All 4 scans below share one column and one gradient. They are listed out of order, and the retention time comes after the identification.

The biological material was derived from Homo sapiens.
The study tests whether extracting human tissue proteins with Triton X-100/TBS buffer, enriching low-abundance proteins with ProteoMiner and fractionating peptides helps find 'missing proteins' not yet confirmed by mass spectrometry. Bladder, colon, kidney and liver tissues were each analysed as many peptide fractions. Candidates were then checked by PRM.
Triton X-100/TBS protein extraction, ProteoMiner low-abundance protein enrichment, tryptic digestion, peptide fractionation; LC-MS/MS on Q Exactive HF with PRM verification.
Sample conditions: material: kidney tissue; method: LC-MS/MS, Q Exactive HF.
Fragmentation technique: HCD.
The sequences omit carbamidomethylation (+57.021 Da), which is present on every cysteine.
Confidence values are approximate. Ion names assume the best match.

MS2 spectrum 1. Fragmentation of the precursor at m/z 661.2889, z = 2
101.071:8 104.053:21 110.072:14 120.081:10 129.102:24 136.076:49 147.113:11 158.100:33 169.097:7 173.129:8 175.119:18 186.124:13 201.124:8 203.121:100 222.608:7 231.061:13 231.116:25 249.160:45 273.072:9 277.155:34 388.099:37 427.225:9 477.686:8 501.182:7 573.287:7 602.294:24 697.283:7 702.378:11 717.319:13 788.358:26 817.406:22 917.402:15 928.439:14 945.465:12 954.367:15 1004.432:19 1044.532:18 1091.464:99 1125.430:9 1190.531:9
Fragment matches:
ion	m/z
y1+ +R	175.119
y4+ +TYY	602.294
y5+ +D	717.319
y6+ +A	788.358
y7+ +E	917.402
y8+ +S	1004.432
y9+ +S	1091.464
y10+ +V	1190.531
b2+ +MV	231.116
a2+	203.121
immonium M	104.053
immonium Y	136.076
Suggested sequence: MVSSEADTYYR
Estimated probability: 0.99
tR = 34.9 min

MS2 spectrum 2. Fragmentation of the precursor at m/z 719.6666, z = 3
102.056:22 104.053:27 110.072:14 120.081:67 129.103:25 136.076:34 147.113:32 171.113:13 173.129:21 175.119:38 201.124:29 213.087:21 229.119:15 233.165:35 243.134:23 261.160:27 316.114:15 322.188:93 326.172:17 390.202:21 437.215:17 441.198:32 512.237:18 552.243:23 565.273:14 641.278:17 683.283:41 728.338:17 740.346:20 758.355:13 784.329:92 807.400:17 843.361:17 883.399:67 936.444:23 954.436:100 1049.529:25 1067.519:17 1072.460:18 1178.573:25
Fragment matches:
ion	m/z
y1+ +R	175.119
y2+ +F	322.188
y3+ +D	437.215
y4+ +D	552.243
y5+ +M	683.283
y6+ +T	784.329
y7+ +V	883.399
y8+ +A	954.436
y9+ +L	1067.519
b7+	758.355
b2-H2O+	213.087
b3-H2O+	326.172
b4-H2O+	441.198
b5-H2O+	512.237
b6-H2O+	641.278
b7-H2O+	740.346
b10-H2O+	1072.460
a1+	102.056
AV internal	171.113
SL-CO internal	173.129
SL internal	201.124
ID internal	229.119
DAE internal	316.114
immonium M	104.053
immonium F	120.081
Suggested sequence: ETIDAEVMNSLAVTMDDFR
Estimated probability: 0.99
tR = 105.1 min

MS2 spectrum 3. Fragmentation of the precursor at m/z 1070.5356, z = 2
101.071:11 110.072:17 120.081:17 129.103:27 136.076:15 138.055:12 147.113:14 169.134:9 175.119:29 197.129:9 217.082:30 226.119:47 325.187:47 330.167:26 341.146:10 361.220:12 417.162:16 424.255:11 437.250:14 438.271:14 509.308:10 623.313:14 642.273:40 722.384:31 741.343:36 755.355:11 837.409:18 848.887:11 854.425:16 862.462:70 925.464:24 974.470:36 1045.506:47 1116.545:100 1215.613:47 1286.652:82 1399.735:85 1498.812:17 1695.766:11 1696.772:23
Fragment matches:
ion	m/z
y1+ +R	175.119
y3+ +YV	437.250
y5+ +GE	623.313
y6+ +V	722.384
y7+ +D	837.409
y8+ +H	974.470
y9+ +A	1045.506
y10+ +A	1116.545
y11+ +V	1215.613
y12+ +A	1286.652
y13+ +L	1399.735
y14+ +V	1498.812
y16++ +PQ	862.462
b4+	417.162
b6+ +PQ	642.273
b7+ +V	741.343
b8+ +L	854.425
b9+ +A	925.464
PQ internal	226.119
PQV internal	325.187
DPQ internal	341.146
PQVL internal	438.271
PQVLA internal	509.308
immonium Q	101.071
immonium H	110.072
immonium Y	136.076
Suggested sequence: VSDDPQVLAVAAHDVGEYVR
Estimated probability: 0.99
tR = 83.1 min

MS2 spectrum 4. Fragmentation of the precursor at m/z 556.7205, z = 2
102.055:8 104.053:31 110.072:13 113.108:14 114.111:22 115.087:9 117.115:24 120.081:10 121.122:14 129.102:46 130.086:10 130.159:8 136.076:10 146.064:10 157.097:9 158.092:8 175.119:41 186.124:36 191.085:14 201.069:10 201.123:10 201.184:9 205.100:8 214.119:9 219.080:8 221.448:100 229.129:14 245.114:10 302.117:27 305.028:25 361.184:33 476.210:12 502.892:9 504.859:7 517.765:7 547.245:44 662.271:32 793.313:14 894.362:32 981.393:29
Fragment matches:
ion	m/z
y1+ +R	175.119
y3+ +GE	361.184
y4+ +N[+0.9840]	476.210
y5+ +A	547.245
y6+ +D	662.271
y7+ +M	793.313
y8+ +T	894.362
y9+ +S	981.393
b2+ +MS	219.080
y1-NH3+	158.092
b2-H2O+	201.069
b3-H2O+	302.117
a2+	191.085
immonium E	102.055
immonium M	104.053
Suggested sequence: MSTMDAN[+0.9840]GER
Estimated probability: 0.99
tR = 22.3 min